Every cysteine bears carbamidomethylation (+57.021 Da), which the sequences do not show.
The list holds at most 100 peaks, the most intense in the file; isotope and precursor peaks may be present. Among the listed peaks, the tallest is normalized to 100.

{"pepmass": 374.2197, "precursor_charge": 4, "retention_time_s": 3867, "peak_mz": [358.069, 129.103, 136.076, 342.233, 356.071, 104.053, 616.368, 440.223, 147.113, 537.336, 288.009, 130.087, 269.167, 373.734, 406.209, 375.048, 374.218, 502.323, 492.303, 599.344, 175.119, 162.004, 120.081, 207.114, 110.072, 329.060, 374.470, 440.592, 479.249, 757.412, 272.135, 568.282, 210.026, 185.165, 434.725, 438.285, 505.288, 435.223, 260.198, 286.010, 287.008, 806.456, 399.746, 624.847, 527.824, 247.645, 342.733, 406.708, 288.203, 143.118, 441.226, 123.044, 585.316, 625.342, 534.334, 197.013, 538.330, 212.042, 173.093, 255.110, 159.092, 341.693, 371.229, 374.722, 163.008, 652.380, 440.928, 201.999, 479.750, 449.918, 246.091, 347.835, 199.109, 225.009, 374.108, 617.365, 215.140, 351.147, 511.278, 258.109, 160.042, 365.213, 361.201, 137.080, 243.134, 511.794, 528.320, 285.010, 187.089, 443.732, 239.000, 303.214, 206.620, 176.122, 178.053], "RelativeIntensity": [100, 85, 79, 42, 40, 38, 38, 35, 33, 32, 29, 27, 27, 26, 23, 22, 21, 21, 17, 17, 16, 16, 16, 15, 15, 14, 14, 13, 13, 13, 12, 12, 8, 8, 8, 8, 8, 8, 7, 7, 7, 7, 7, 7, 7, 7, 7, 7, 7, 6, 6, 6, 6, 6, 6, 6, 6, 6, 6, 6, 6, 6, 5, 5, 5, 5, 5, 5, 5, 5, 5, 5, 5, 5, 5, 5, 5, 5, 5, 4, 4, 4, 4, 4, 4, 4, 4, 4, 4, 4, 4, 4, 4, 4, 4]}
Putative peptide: DRPAAGKDIRPAVK, probability 99%
Chemical formula: C64H112N22O19
Intensity explained: 31%
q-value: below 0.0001
From protein: DNA-directed RNA polymerase subunit beta' (rpoC, Q9HWC9)
Organism: Pseudomonas aeruginosa
Precursor neutral mass: 1492.850 Da
Order not shown by the fragments: D1-R2, P3-A4, I9-A12
What each peak is:
m/z 129.103: y1-H2O
m/z 130.087: y1-NH3
m/z 147.113: y1
m/z 255.110: b2-NH3
m/z 272.135: b2
m/z 342.233: y6²⁺
m/z 342.733: y6²⁺ isotope
m/z 374.218: prec⁴⁺
m/z 374.470: prec⁴⁺ isotope
m/z 374.722: prec⁴⁺ 2nd isotope
m/z 399.746: y7²⁺
m/z 406.209: b8²⁺
m/z 406.708: b8²⁺ isotope
m/z 438.285: int. IRPA
m/z 440.223: b4
m/z 441.226: b4 isotope
m/z 449.918: b13³⁺
m/z 492.303: y9²⁺
m/z 527.824: y10²⁺
m/z 528.320: y10²⁺ isotope
m/z 568.282: b6
m/z 624.847: b12²⁺

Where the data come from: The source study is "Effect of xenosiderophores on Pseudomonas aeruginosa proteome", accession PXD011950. The sample is from Pseudomonas aeruginosa PAO1. Sample details: strain: PAO1; material: cell lysate; medium: iron-starvation medium. Proteins were cut into peptides with trypsin. The instrument used was Q Exactive.